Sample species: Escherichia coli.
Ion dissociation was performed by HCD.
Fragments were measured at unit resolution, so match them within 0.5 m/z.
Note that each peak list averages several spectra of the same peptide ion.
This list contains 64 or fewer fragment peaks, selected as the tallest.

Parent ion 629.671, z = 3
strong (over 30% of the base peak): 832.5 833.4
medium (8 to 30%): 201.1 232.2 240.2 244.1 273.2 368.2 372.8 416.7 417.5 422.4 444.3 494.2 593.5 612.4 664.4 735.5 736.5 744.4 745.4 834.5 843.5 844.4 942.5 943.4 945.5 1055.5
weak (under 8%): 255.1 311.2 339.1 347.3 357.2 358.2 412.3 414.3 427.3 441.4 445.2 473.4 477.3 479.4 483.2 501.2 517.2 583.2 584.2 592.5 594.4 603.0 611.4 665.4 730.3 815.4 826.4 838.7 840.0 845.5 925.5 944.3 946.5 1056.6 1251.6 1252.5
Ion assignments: 232.2 (y2+), 347.3 (y3+), 494.2 (y4+), 593.5 (y5+), 664.4 (y6+), 735.5 (y7+), 368.2 (y7++), 832.5 (y8+), 416.7 (y8++), 945.5 (y9+), 473.4 (y9++), 244.1 (b2+), 517.2 (b5+), 744.4 (b7+), 372.8 (b7++), 843.5 (b8+), 422.4 (b8++), 942.5 (b9+), 1055.5 (b10+), 477.3 (y4-NH3+), 826.4 (b8-NH3+), 925.5 (b9-NH3+), 612.4 (b6-H2O+ or b12++), 665.4 (y6+ isotope), 736.5 (y7+ isotope), 745.4 (b7+ isotope), 833.4 (y8+ isotope), 844.4 (b8+ isotope), 946.5 (y9+ isotope), 1056.6 (b10+ isotope)
Top hit: DKSGEINVVIPAAVFDGR (confidence 0.99)
Stretches of unproven order: D1-K2, S3-E5, I6-N7, G17-R18